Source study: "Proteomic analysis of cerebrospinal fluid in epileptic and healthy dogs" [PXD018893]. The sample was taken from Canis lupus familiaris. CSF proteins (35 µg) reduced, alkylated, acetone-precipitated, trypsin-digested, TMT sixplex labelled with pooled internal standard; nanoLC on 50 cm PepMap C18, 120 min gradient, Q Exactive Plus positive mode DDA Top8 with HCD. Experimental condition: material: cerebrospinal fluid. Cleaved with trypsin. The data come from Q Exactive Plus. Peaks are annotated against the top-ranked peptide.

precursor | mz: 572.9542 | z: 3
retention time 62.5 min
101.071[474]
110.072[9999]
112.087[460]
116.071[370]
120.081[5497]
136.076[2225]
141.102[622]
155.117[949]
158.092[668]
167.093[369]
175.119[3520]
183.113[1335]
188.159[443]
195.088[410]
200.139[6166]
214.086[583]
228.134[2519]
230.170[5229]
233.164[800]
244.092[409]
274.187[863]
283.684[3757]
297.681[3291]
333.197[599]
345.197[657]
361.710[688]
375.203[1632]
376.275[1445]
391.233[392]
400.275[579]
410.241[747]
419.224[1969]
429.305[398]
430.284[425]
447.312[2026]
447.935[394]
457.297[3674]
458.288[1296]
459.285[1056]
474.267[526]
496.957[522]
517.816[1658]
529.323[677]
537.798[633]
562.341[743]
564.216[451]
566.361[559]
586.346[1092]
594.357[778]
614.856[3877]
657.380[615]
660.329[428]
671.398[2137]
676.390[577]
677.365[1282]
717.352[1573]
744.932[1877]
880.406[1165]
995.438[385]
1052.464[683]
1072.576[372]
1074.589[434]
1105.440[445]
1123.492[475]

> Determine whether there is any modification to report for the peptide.
Yes. To be listed: a TMT 6/10/11-plex tag on the N-terminus.

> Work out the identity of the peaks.
175.119 is y1, 474.267 is y4, 660.329 is y6, 717.352 is y7, 995.438 is y9, 1052.464 is y10, 1123.492 is y11, 400.275 is b2, 457.297 is b3, 594.357 is b4, 297.681 is b4 2+, 333.197 is b5 2+, 361.710 is b6 2+, 419.224 is b7 2+, 158.092 is y1-NH3, 429.305 is a3, 566.361 is a4, 244.092 is internal AGD, 110.072 is imm. H, 112.087 is imm. R-NH3, 136.076 is imm. Y, 230.170 is cleaved tag

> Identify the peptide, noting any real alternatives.
  [TMT6plex]-IGGHAGDYGGEALDR	99%

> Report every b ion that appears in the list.
b2, b3, b4, b5, b6 and b7.

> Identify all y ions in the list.
y1, y4, y6, y7, y9, y10 and y11.